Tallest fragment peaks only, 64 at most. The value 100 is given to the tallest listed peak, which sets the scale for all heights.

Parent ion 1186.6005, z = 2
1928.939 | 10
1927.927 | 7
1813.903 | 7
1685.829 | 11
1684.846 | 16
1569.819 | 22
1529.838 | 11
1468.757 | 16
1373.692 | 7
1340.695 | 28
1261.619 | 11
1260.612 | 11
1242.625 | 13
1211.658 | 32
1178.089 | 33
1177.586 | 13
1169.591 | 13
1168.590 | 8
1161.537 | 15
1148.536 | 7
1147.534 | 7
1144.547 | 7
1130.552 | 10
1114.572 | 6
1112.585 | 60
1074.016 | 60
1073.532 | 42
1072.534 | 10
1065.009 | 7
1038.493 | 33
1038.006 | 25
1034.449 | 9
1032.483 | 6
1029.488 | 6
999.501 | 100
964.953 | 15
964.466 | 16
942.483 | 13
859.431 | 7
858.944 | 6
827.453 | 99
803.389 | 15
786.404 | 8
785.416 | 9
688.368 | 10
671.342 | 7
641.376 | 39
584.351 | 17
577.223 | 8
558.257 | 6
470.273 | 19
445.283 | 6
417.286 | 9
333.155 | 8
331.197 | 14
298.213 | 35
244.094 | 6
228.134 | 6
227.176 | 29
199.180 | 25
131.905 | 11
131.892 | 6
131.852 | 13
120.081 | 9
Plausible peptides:
1. LIAFNEDTQEVIGDWGPRPSK (firm)
Modified residues: none
Elemental formula: C106H162N28O34
Calculated mass: 2371.1808 Da
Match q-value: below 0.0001
From protein: Thioredoxin family protein (Celly_0898, F0RDI2)
Residues: 143-163
Taxon: Cellulophaga lytica
Stretches of unproven order: P17-R18, P19-K21
Assigned peaks:
1928.939 | 10 <y17+ 13C>
1927.927 | 7 <y17+>
1813.903 | 7 <y16+>
1685.829 | 11 <unassigned>
1684.846 | 16 <y15+>
1569.819 | 22 <y14+>
1529.838 | 11 <unassigned>
1468.757 | 16 <y13+>
1373.692 | 7 <b12+>
1340.695 | 28 <y12+>
1261.619 | 11 <b11+ 13C>
1260.612 | 11 <b11+>
1242.625 | 13 <unassigned>
1211.658 | 32 <y11+>
1178.089 | 33 <p-NH3++>
1177.586 | 13 <p-H2O++>
1169.591 | 13 <unassigned>
1168.590 | 8 <unassigned>
1161.537 | 15 <b10+>
1148.536 | 7 <unassigned>
1147.534 | 7 <unassigned>
1144.547 | 7 <unassigned>
1130.552 | 10 <unassigned>
1114.572 | 6 <unassigned>
1112.585 | 60 <y10+>
1074.016 | 60 <unassigned>
1073.532 | 42 <y19++>
1072.534 | 10 <unassigned>
1065.009 | 7 <y19-NH3++>
1038.493 | 33 <unassigned>
1038.006 | 25 <y18++>
1034.449 | 9 <unassigned>
1032.483 | 6 <b9+>
1029.488 | 6 <y18-NH3++>
999.501 | 100 <y9+>
964.953 | 15 <unassigned>
964.466 | 16 <y17++>
942.483 | 13 <y8+>
859.431 | 7 <unassigned>
858.944 | 6 <unassigned>
827.453 | 99 <y7+>
803.389 | 15 <b7+>
786.404 | 8 <unassigned>
785.416 | 9 <y14++>
688.368 | 10 <b6+>
671.342 | 7 <b6-NH3+>
641.376 | 39 <y6+>
584.351 | 17 <y5+>
577.223 | 8 <unassigned>
558.257 | 6 <unassigned>
470.273 | 19 <y4-NH3+>
445.283 | 6 <b4+>
417.286 | 9 <a4+>
333.155 | 8 <internal AFN>
331.197 | 14 <y3+>
298.213 | 35 <b3+>
244.094 | 6 <internal NE>
228.134 | 6 <unassigned>
227.176 | 29 <b2+>
199.180 | 25 <a2+>
131.905 | 11 <unassigned>
131.892 | 6 <unassigned>
131.852 | 13 <unassigned>
120.081 | 9 <imm F>

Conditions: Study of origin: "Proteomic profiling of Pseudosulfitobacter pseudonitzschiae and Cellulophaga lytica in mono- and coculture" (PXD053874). The study's record names Cellulophaga lytica and Pseudosulfitobacter pseudonitzschiae. Sample details: material: cells from agar colonies; medium: RMAR agar (1.2% agar). The protein sample was treated with trypsin for digestion. Which instrument and fragmentation? Orbitrap Exploris 480 and HCD.